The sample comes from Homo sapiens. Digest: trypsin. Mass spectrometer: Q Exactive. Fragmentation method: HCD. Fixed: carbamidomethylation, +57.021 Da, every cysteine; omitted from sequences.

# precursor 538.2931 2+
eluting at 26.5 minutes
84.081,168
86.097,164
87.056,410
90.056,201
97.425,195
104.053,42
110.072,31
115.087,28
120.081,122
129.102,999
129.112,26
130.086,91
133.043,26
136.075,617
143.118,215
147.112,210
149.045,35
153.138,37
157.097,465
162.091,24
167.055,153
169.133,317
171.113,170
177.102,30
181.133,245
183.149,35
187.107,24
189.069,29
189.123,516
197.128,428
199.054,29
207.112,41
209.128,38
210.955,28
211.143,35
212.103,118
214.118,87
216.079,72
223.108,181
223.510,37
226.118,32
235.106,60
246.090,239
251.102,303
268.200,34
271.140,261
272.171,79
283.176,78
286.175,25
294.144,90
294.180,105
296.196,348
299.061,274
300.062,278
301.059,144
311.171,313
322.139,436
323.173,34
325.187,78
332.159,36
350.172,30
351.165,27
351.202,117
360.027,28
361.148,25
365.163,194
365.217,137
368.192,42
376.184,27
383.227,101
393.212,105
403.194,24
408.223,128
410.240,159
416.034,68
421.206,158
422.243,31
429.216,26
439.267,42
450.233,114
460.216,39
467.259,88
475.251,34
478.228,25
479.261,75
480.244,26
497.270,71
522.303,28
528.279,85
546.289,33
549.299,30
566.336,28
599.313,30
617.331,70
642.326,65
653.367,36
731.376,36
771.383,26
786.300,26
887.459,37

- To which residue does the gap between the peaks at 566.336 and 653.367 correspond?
  Observed 87.031, residue mass 87.032, matched to serine (S).

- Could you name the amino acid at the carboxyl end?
  A (alanine).

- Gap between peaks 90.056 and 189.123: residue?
  That is a gap of 99.067, so it matches valine (V) (residue mass 99.068).

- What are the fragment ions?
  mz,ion
87.056,immonium N
90.056,y1
129.102,a2
136.075,immonium Y
157.097,b2
171.113,y2-H2O
189.123,y2
271.140,b3
286.175,VVS internal
296.196,PVV internal
311.171,VNP internal
322.139,SYA internal
332.159,VSY-H2O internal
350.172,VSY internal
351.165,b4-NH3
368.192,b4
383.227,PVVS internal
410.240,VNPV internal
421.206,VSYA internal
439.267,a5
450.233,b5-NH3
467.259,b5
546.289,PVVSY internal
549.299,b6-NH3
566.336,b6
617.331,PVVSYA internal
653.367,b7
887.459,b9

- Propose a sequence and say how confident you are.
  GVNPVVSYAVA
Match confidence: 99%
Competing matches: none

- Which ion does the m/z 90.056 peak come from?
  That peak, m/z 90.056, is y1: the last residue (A), charge 1+.